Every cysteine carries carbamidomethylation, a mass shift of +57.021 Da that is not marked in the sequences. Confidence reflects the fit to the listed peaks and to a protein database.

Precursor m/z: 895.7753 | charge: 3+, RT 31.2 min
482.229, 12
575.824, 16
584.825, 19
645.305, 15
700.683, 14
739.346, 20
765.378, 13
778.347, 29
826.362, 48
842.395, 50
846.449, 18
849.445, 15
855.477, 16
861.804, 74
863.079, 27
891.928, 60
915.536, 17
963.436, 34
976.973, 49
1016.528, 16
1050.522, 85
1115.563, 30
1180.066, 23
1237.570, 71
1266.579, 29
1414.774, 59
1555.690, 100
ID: VLDEEFGIVKGTMTTTHSYTGDQR
Conf.: probable
Also possible: n/a
Theoretical neutral mass: 2684.2752 Da
Explained intensity: 54%
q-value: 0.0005
What each peak is: {"482.229": "y(8)++", "739.346": "y(6)", "778.347": "y(14)++", "826.362": "y(7)", "842.395": "y(15)++", "891.928": "y(16)++", "963.436": "y(8)", "976.973": "y(18)++", "1050.522": "y(19)++", "1266.579": "y(11)", "1555.690": "y(14)"}

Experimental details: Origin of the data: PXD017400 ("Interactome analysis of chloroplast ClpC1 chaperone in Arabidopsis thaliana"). The sample was sourced from Arabidopsis thaliana. Recorded for this sample: material: rosette leaf, StrepTactin affinity eluate. Digestion enzyme: trypsin. The peptides were measured on Q Exactive.